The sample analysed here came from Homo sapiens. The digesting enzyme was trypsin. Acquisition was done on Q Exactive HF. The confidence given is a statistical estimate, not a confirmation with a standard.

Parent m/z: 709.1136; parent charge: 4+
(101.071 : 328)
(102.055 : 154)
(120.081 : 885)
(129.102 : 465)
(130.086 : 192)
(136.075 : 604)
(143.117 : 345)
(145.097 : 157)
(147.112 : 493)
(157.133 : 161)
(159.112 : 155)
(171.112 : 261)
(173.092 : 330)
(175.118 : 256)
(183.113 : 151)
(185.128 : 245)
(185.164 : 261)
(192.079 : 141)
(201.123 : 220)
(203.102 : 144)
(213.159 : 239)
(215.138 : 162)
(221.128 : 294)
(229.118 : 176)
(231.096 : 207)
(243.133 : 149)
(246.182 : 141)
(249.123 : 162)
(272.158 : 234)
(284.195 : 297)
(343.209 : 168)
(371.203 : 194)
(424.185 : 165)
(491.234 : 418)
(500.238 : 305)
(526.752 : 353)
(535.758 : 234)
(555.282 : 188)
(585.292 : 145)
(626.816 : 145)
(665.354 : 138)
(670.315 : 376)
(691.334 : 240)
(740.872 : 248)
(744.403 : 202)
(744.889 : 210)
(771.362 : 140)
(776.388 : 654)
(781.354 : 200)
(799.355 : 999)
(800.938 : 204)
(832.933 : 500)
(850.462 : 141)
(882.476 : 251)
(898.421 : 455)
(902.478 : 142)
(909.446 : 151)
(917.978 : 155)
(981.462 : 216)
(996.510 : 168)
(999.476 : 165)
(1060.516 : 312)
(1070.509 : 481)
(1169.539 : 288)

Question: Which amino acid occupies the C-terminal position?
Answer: That is lysine (K).

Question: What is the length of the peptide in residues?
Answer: 25 amino acid residues.

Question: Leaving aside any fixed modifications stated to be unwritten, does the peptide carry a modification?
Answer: Yes, report deamidation on N5, deamidation on Q15, carbamidomethylation on C21 and oxidation on M22.

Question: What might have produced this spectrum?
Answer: SVRPN(deam)DEVTAVLAVQ(deam)TELKEC(cam)M(ox)VVK [very likely]

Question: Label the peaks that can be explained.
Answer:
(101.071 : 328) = unassigned
(102.055 : 154) = immonium E
(120.081 : 885) = unassigned
(129.102 : 465) = y_1-18
(130.086 : 192) = y_1-17
(136.075 : 604) = unassigned
(143.117 : 345) = internal AV-28
(145.097 : 157) = internal TA-28
(147.112 : 493) = y_1
(157.133 : 161) = internal LA-28
(159.112 : 155) = a_2
(171.112 : 261) = internal AV
(173.092 : 330) = internal TA
(175.118 : 256) = unassigned
(183.113 : 151) = internal VT-18
(185.128 : 245) = internal LA
(185.164 : 261) = internal VL-28
(192.079 : 141) = unassigned
(201.123 : 220) = internal VT
(203.102 : 144) = internal Q(deam)T-28
(213.159 : 239) = internal VL
(215.138 : 162) = internal EL-28
(221.128 : 294) = unassigned
(229.118 : 176) = internal EV
(231.096 : 207) = internal Q(deam)T
(243.133 : 149) = internal EL
(246.182 : 141) = y_2
(249.123 : 162) = unassigned
(272.158 : 234) = internal VTA
(284.195 : 297) = internal AVL
(343.209 : 168) = b_3
(371.203 : 194) = unassigned
(424.185 : 165) = unassigned
(491.234 : 418) = b_9-18^2
(500.238 : 305) = b_9^2
(526.752 : 353) = b_10-18^2
(535.758 : 234) = b_10^2
(555.282 : 188) = b_5
(585.292 : 145) = b_11^2
(626.816 : 145) = y_10^2
(665.354 : 138) = unassigned
(670.315 : 376) = b_6
(691.334 : 240) = y_11^2
(740.872 : 248) = y_12^2
(744.403 : 202) = unassigned
(744.889 : 210) = unassigned
(771.362 : 140) = a_7
(776.388 : 654) = y_13^2
(781.354 : 200) = y_6
(799.355 : 999) = b_7
(800.938 : 204) = y_14-64^2
(832.933 : 500) = y_14^2
(850.462 : 141) = y_15-64^2
(882.476 : 251) = y_15^2
(898.421 : 455) = b_8
(902.478 : 142) = unassigned
(909.446 : 151) = y_7
(917.978 : 155) = y_16^2
(981.462 : 216) = b_9-18
(996.510 : 168) = unassigned
(999.476 : 165) = b_9
(1060.516 : 312) = unassigned
(1070.509 : 481) = b_10
(1169.539 : 288) = unassigned

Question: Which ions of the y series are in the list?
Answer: y1, y2, y6, y7, y10, y11, y12, y13, y14, y15 and y16.

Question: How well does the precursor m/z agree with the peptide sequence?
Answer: Calculated m/z 709.1135 implies an error of +0.1 ppm.

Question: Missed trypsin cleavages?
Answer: 1: after K19.